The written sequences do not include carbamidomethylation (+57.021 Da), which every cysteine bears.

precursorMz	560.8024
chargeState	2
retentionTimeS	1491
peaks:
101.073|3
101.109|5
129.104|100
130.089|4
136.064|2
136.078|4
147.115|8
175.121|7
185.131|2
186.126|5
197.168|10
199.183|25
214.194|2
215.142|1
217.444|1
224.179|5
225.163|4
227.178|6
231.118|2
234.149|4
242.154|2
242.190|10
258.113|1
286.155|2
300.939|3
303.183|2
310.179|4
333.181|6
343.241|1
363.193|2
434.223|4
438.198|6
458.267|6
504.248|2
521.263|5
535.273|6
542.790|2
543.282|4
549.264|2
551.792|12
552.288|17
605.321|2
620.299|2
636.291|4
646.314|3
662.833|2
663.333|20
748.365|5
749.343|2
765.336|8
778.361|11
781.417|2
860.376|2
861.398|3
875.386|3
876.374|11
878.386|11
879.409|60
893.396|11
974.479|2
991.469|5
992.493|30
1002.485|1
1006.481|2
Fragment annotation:
| m/z | ion |
|---|---|
| 175.121 | y1 |
| 303.183 | y2 |
| 434.223 | y3 |
| 535.273 | y4 |
| 663.333 | y5 |
| 778.361 | y6 |
| 879.409 | y7 |
| 992.493 | y8 |
| 242.190 | b2 |
| 343.241 | b3 |
| 458.267 | b4 |
| 286.155 | y2-NH3 |
| 861.398 | y7-H2O |
| 974.479 | y8-H2O |
| 224.179 | b2-H2O |
| 225.163 | b2-NH3 |
| 101.109 | a1 |
| 214.194 | a2 |
| 551.792 | precursor-H2O²⁺ |
| 552.288 | precursor-NH3²⁺ |
| 215.142 | internal-LT |
| 101.073 | imm Q |
Top hit: KLTDQTMQR
Probability: 0.99
Lower-ranked matches: nothing close
Mods: none | Calculated monoisotopic mass: 1119.5706 Da | Precursor mass error: +17.5 ppm | Cleavages seen: 8 of 8 | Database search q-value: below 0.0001 | Neutral mass: 1119.590 Da | Order not fixed by the main ion series: none
Probably mixed in: IIQEDGTESK, 2+, precursor 560.29. Ions: y1 147.115, b2 227.178, y2 234.149, y3 363.193, y5 521.263, y6 636.291, y7 765.336, y8 893.396, y9 1006.481

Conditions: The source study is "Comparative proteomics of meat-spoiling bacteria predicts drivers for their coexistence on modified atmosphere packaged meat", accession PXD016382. Recorded for this sample: material: bacterial cells; medium: meat simulation medium; time: exponential growth phase. Digest: trypsin. Instrument and fragmentation method: Q Exactive HF-X, HCD.